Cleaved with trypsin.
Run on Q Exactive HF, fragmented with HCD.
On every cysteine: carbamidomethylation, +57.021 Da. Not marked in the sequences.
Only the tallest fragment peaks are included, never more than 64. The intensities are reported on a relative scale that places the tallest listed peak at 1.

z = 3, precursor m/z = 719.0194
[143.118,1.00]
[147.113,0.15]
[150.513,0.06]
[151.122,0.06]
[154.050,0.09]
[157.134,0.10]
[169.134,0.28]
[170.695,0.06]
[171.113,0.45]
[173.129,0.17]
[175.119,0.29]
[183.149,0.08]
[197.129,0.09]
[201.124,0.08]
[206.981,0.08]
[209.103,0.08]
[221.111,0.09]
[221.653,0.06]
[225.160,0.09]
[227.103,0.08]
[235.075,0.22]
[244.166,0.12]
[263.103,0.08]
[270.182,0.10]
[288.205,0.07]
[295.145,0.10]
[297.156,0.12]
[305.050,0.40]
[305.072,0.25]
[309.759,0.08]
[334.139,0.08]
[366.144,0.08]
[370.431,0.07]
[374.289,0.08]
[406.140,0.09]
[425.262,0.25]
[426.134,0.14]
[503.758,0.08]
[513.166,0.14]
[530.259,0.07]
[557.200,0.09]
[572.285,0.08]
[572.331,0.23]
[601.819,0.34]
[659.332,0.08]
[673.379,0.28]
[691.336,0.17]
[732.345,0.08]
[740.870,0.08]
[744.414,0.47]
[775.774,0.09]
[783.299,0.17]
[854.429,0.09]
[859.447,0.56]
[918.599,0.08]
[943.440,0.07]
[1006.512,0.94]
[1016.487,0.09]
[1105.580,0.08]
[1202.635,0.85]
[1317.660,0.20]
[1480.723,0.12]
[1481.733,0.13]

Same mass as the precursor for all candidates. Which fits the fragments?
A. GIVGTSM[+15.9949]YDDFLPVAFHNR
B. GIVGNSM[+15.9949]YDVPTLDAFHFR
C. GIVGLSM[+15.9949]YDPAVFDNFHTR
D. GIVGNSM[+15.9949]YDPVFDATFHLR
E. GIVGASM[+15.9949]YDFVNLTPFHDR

D. Matched b and y ions per candidate: 4 for A, 12 for B, 4 for C, 19 for D and 4 for E.

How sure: 99%
Ions assigned: {"175.119": "y1 +R", "288.205": "y2 +L", "425.262": "y3 +H", "572.331": "y4 +F", "673.379": "y5 +T", "744.414": "y6 +A", "859.447": "y7 +D", "1006.512": "y8 +F", "503.758": "y8 2+", "1105.580": "y9 +V", "1202.635": "y10 +P", "601.819": "y10 2+", "1317.660": "y11 +D", "659.332": "y11 2+", "1480.723": "y12 +Y", "740.870": "y12 2+", "943.440": "y16 2+", "171.113": "b2 +GI", "270.182": "b3 +V", "143.118": "a2", "169.134": "int. PV-CO", "197.129": "int. PV", "235.075": "int. SM[+15.9949]", "263.103": "int. FD", "334.139": "int. FDA", "406.140": "int. GNSM[+15.9949]", "426.134": "int. M[+15.9949]YD", "513.166": "int. SM[+15.9949]YD", "530.259": "int. PVFDA", "1481.733": "y12 13C"}